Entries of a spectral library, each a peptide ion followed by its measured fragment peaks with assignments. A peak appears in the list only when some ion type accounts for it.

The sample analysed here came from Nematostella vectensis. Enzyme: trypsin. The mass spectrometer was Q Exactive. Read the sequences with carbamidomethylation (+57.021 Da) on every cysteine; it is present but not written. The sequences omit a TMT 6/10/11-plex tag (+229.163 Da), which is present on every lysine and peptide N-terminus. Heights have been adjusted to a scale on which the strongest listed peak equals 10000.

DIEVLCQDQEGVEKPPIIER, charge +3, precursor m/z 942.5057
101.071 1154 <immonium Q>; 133.042 1772 <immonium C(cam)>; 175.118 8223 <y1>; 230.169 8237 <cleaved tag>; 304.160 1062 <y2>; 345.196 5884 <b1>;
404.121 1049 <internal CQD>; 417.244 1189 <y3>; 430.285 1213 <a2>; 458.279 2036 <b2>; 587.322 7100 <b3>; 627.381 1165 <y5>;
658.394 882 <a4>; 686.389 7393 <b4>; 707.406 1338 <y6-NH3>; 724.432 10000 <y6>; 799.472 6353 <b5>; 959.502 2045 <b6>;
1081.688 4573 <y7>; 1202.587 3486 <b8>; 1210.729 2783 <y8>; 1309.798 1032 <y9>; 1366.820 4854 <y10>; 1459.687 1012 <b10>;
1495.859 1454 <y11>; 1606.895 2554 <y12-NH3>; 1623.919 4907 <y12>; 1738.944 1002 <y13>; 2027.035 894 <y15>; 2102.075 2162 <b14>;
2140.116 1278 <y16>
Probability: 0.99

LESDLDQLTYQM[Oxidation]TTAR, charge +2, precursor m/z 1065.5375
136.076 1786 <immonium Y>; 158.092 1085 <y1-NH3>; 175.119 4892 <y1>; 230.170 10000 <cleaved tag>; 315.259 2506 <a1>; 343.254 3131 <b1>;
347.202 1069 <y3>; 472.296 3623 <b2>; 674.354 5375 <b4>; 787.437 1123 <b5>; 902.464 5318 <b6>; 1030.524 2649 <b7>;
1143.602 1146 <b8>; 1164.596 3422 <y10-CH4SO>; 1226.633 1152 <b9-H2O>; 1244.645 1055 <b9>; 1392.714 3130 <y12-CH4SO>; 1594.758 1004 <y14-CH4SO>;
1723.818 1568 <y15-CH4SO>
Probability: 0.99